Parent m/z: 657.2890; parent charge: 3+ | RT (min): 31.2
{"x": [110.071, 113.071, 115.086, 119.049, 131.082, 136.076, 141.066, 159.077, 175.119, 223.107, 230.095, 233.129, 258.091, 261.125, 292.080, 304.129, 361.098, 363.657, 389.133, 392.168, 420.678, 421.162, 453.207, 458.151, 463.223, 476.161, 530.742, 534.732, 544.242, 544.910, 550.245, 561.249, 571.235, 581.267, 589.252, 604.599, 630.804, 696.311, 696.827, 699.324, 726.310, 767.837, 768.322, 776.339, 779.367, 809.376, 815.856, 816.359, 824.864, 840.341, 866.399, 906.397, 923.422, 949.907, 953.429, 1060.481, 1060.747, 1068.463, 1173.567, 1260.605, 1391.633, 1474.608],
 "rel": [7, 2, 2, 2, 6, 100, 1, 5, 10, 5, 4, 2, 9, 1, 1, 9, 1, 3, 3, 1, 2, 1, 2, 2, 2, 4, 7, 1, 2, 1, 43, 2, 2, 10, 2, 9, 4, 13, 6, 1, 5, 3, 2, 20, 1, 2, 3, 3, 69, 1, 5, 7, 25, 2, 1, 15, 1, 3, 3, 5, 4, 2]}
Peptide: ASYPC[Carbamidomethyl]MSLHGGIDQYDR
Estimated probability: 99%
PTMs: carbamidomethylation on C5
Calculated mass: 1968.8458 Da
Error: -0.3 ppm
Bond coverage: 14 of 16
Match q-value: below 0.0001
Organism: Homo sapiens
Assigned peaks:
Imm-H: 110.071
a2: 131.082
Imm-Y: 136.076
b2-H2O: 141.066
b2: 159.077
y1: 175.119
int PC[Carbamidomethyl]-CO: 230.095
int YP-CO: 233.129
int PC[Carbamidomethyl]: 258.091
int YP: 261.125
int C[Carbamidomethyl]M: 292.080
b3-H2O: 304.129
int PC[Carbamidomethyl]M: 389.133
y3: 453.207
int PC[Carbamidomethyl]MS: 476.161
y9++: 530.742
y14+++: 550.245
y4: 581.267
y15+++: 604.599
y11++: 630.804
y12++: 696.311
int PC[Carbamidomethyl]MSLH: 726.310
y13++: 776.339
y6: 809.376
y14-H2O++: 815.856
y14-NH3++: 816.359
y14++: 824.864
y7: 866.399
y15++: 906.397
y8: 923.422
y16++: 949.907
y9: 1060.481
y10: 1173.567
y11: 1260.605
y12: 1391.633

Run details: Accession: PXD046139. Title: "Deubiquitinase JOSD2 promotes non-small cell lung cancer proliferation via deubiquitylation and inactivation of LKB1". The sample was sourced from Homo sapiens. Recorded for this sample: material: cell lysate affinity pull-down. The digest was prepared with trypsin. Recorded with HCD fragmentation (instrument: Q Exactive Plus).